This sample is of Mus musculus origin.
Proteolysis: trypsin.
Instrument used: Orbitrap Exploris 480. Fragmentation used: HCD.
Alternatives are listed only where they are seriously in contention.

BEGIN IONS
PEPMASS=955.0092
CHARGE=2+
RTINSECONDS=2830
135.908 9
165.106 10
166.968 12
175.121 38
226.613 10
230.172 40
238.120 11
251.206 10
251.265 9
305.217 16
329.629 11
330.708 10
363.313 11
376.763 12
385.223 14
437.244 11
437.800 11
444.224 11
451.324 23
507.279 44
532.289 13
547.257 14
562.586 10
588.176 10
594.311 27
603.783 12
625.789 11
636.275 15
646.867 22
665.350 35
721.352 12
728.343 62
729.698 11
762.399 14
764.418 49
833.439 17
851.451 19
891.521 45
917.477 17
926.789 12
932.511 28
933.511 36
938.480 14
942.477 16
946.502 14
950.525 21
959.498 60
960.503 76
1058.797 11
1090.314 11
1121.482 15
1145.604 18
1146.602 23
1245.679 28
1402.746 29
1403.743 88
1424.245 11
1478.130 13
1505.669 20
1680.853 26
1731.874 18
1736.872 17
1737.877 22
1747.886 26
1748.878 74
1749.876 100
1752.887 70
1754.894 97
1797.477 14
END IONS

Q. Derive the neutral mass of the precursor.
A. 1908.004 Da, obtained as 2 × (m/z − 1.00728).

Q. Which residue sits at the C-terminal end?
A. R, arginine.

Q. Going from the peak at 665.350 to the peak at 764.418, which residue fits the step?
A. That is a gap of 99.068, so it matches valine (V) (residue mass 99.068).

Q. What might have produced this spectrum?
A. (+304.21)-SDSAVSVPTTQANATR (almost certain, 99%)

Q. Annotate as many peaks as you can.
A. 175.121 y1, 305.217 cleaved tag, 444.224 y4-NH3, 507.279 b2, 532.289 y5, 594.311 b3, 665.350 b4, 764.418 b5, 833.439 b6-H2O, 851.451 b6, 932.511 b7-H2O, 942.477 y9-NH3, 946.502 precursor-NH3 2+, 950.525 b7, 959.498 y9, 1145.604 y11, 1146.602 y11 isotope, 1402.746 y14

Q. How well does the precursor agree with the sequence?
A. Calculated m/z: 955.0009; error: +8.7 ppm.